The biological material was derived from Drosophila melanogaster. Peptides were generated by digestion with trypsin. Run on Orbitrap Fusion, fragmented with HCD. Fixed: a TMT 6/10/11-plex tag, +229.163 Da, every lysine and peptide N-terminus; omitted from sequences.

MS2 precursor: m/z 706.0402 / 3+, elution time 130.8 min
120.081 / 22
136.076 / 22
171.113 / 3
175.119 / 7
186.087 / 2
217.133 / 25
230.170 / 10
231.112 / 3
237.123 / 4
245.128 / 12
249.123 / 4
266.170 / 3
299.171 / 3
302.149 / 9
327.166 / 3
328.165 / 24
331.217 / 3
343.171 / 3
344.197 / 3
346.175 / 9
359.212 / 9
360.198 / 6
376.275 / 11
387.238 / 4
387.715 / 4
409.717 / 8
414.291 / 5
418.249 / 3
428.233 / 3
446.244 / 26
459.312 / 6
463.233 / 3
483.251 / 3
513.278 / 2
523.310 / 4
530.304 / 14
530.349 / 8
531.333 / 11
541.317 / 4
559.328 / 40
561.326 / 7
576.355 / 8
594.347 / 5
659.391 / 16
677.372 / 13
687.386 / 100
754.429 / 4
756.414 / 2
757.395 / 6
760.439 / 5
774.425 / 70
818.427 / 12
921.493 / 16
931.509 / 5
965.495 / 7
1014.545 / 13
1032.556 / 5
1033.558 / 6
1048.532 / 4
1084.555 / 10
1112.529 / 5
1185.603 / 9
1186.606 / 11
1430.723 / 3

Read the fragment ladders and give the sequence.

The precursor at m/z 706.0402 with charge 3+ has a neutral mass of 2115.099 Da.

y series, read from the C-terminus, starting from water plus a proton (19.018):
y1 175.119: +156.101 = R
y3 360.198: +185.079 = a gap that fits A + N, or G + Q (order open)
y5 530.304: +170.106 = a gap that fits A + V, or G + L/I (order open)
y6 677.372: +147.068 = F
y7 774.425: +97.053 = P
y8 921.493: +147.068 = F
y9 1084.555: +163.062 = Y
y10 1185.603: +101.048 = T
Difference between MH+ and the last y ion: 930.50 = unidentified residues

Reading from the N-terminal end, the b series starts at a proton (1.007):
b1 359.212: +358.205 = E with the terminal +229.16
b2 446.244: +87.032 = S
b3 559.328: +113.084 = L/I
b4 687.386: +128.058 = Q
b6 931.509: +244.123 = a gap that fits F + P, or L/I + M (order open)
b7 1032.556: +101.047 = T

What the steps support is ESLQ[244.123]TYFPF[170.106][185.079]R; they leave the rest open. I and L are not distinguished.

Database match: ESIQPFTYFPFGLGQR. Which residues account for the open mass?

Gap 244.123 -> PF (244.121)
Gap 170.106 -> GL (170.106)
Gap 185.079 -> GQ (185.080)
The peptide's calculated mass is 2115.099 Da.

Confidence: confident, 99%
Assigned peaks: imm. F = 120.08 | imm. Y = 136.08 | internal-GL = 171.11 | y1 = 175.12 | internal-GQ = 186.09 | internal-PF-CO = 217.13 | tag ion = 230.17 | internal-FT-H2O = 231.11 | internal-PF = 245.13 | internal-FT = 249.12 | internal-LGQ = 299.17 | internal-PFG = 302.15 | internal-PFT-H2O = 328.17 | a1 = 331.22 | y3-NH3 = 343.17 | internal-PFT = 346.18 | b1 = 359.21 | y3 = 360.20 | y7 2+ = 387.72 | a2 = 418.25 | b2-H2O = 428.23 | b2 = 446.24 | y5-NH3 = 513.28 | y5 = 530.30 | a3 = 531.33 | b3-H2O = 541.32 | b3 = 559.33 | a4 = 659.39 | y6 = 677.37 | b4 = 687.39 | y7-NH3 = 757.40 | y7 = 774.43 | y8 = 921.49 | b6 = 931.51 | b7-H2O = 1014.55 | b7 = 1032.56 | b7 M+1 = 1033.56 | y9 = 1084.56 | y10 = 1185.60 | y10 M+1 = 1186.61